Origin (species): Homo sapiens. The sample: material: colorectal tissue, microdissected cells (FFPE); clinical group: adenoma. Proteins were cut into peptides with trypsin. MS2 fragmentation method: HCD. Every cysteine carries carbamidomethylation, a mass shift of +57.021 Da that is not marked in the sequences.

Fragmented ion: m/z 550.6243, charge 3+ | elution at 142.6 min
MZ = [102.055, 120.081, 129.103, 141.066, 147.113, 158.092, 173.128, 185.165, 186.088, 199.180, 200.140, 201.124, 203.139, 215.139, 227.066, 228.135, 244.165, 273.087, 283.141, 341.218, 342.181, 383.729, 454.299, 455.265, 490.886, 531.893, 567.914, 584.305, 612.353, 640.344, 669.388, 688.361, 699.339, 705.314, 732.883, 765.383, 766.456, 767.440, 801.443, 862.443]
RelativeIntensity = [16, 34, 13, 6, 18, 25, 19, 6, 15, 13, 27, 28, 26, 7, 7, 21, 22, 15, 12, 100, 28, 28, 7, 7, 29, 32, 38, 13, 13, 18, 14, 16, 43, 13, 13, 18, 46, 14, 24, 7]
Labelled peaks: 147.113: y1 +K, 244.165: y2 +P, 341.218: y3 +P, 454.299: y4 +L, 669.388: y6 +SQ, 766.456: y7 +P, 383.729: y7++, 732.883: y13++, 186.088: b2 +NA, 283.141: b3 +P, 640.344: b6 +PFL, 129.103: y1-H2O, 158.092: a2, 612.353: a6, 342.181: int. PPF, 455.265: int. PPFL, 584.305: int. PPFLE, 699.339: int. PPFLED, 102.055: Imm-E, 120.081: Imm-F
What it could be:
#1 NAPPFLEDPSQLPPK - firm, 99%
PTMs: none; Backbone bonds with an ion: 9 of 14; From protein: Mitochondrial import inner membrane translocase subunit Tim17-B (TIMM17B, O60830); Location: 143-157; Organism: Homo sapiens